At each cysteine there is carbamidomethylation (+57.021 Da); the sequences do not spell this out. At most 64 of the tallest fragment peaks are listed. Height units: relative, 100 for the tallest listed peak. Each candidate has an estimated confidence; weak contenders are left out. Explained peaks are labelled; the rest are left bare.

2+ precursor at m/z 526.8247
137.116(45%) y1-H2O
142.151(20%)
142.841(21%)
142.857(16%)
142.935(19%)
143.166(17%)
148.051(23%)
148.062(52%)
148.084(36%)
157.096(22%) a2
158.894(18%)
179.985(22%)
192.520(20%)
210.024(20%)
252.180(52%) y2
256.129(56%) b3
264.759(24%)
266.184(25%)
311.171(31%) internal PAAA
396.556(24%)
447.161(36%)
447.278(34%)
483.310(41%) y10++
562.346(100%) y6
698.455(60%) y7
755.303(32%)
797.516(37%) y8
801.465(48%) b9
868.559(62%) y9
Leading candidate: SPAVK(+8)PAAAPK(+8) (99%)
PTMs: a heavy SILAC label on K5 and a heavy SILAC label on K11
Precursor mass error: -1.2 ppm
Backbone bonds with an ion: 6 of 10
Protein: Nucleolar and coiled-body phosphoprotein 1 (NOLC1, Q14978)
Taxon: Homo sapiens

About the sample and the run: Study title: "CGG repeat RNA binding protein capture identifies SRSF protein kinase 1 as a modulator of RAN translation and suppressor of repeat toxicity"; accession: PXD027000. organism=Homo sapiens. The study captures proteins bound to CGG repeat RNA inside cells to find regulators of repeat-associated non-AUG (RAN) translation in FXTAS. HEK293T cells were SILAC-labelled, with light cells expressing a PP7-tagged AUG-nLuc control RNA, medium cells a CGG100 repeat RNA and heavy cells a GGGGCC70 repeat RNA. Tagged RNAs were pulled down via FLAG-tagged PP7 coat protein under basal conditions or after thapsigargin-induced stress, in two independent experiments. The sample: strain: HEK293T; material: cells; extract: FLAG pull-down of PP7-tagged RNA. Digested with trypsin. Measured on Orbitrap Fusion (HCD).